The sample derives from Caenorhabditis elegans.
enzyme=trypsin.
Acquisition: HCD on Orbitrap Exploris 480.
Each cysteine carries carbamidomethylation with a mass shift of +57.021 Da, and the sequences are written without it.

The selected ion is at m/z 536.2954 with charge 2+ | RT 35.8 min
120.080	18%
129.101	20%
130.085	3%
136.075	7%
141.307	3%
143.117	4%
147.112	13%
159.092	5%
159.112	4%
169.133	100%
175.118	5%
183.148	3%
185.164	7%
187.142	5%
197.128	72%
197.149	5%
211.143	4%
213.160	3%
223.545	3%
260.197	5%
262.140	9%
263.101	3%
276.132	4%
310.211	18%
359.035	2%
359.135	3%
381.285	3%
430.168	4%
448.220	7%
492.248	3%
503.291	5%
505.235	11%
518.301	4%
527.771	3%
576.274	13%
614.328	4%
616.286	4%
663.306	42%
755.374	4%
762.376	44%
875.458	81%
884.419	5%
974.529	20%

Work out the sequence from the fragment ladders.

For precursor m/z 536.2954 and charge 2+: neutral mass 1070.576 Da.

y ladder, starting at 19.018 for water plus a proton, read from the C-terminus:
y1 147.112: +128.094 = K
y2 262.140: +115.028 = D
y3 448.220: +186.080 = W
y4 505.235: +57.015 = G
y5 576.274: +71.039 = A
y6 663.306: +87.032 = S
y7 762.376: +99.070 = V
y8 875.458: +113.082 = L/I
y9 974.529: +99.071 = V
Subtracting the last y ion from MH+: 97.05 = P

Beginning at a proton (1.007), read the b ions from the N-terminus:
b2 197.128: +196.121 = tentatively P + V, order unknown
b3 310.211: +113.083 = L/I

Match: PVIVSAGWDK, calculated mass 1070.576 Da. Telling L from I takes more than these masses.

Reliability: 99%
Ion assignments: y1-18 (129.101), y1-17 (130.085), y1 (147.112), imm. W (159.092), a2 (169.133), internal VI-28 (185.164), b2 (197.128), internal VI (213.160), y2 (262.140), b3 (310.211), internal GWD (359.135), internal AGWD (430.168), y3 (448.220), y4 (505.235), y5 (576.274), y6 (663.306), y7 (762.376), y8 (875.458), y9 (974.529)